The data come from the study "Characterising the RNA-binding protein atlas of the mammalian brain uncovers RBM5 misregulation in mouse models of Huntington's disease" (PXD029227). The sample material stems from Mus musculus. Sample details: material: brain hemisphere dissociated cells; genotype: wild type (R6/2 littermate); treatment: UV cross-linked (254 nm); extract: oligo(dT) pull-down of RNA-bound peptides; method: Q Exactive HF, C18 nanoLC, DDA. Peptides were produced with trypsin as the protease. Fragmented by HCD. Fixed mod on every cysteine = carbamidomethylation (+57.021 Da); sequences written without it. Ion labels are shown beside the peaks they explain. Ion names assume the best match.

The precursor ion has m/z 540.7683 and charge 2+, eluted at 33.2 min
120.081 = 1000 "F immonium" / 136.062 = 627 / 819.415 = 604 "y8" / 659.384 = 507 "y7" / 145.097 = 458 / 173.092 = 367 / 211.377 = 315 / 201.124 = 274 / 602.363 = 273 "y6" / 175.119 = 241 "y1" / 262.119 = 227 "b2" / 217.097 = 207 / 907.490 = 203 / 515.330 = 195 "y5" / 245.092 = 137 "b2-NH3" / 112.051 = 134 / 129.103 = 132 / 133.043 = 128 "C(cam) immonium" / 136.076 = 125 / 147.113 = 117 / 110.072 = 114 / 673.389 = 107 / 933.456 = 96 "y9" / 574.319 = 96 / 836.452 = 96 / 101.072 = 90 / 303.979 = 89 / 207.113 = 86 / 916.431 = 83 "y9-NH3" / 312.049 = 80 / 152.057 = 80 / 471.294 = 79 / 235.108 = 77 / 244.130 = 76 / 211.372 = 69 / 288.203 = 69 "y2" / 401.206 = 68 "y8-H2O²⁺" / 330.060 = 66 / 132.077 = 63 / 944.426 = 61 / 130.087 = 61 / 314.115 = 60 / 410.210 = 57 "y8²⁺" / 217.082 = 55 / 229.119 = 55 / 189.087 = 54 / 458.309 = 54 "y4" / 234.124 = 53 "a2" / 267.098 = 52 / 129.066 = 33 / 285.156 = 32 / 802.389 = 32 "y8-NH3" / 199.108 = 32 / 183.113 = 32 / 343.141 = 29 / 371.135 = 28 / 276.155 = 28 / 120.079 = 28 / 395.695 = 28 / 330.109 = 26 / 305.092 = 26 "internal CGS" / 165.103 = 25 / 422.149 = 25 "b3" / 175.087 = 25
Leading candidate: FNCGSGGIIR
Chance of being right: 0.99
Calculated monoisotopic mass: 1079.5182 Da | Cleavages seen: 8 of 9 | Protein: RNA-binding protein 12B-B (Rbm12b2, Q66JV4) | Protein's organism: Mus musculus | Neutral mass: 1079.522 Da
Likely also present: TAAYVNAIEK, 2+, precursor 540.29. Ions: 147.113 (y1), 173.092 (b2), 244.130 (b3), 276.155 (y2), 574.319 (y5), 673.389 (y6), 836.452 (y7), 907.490 (y8)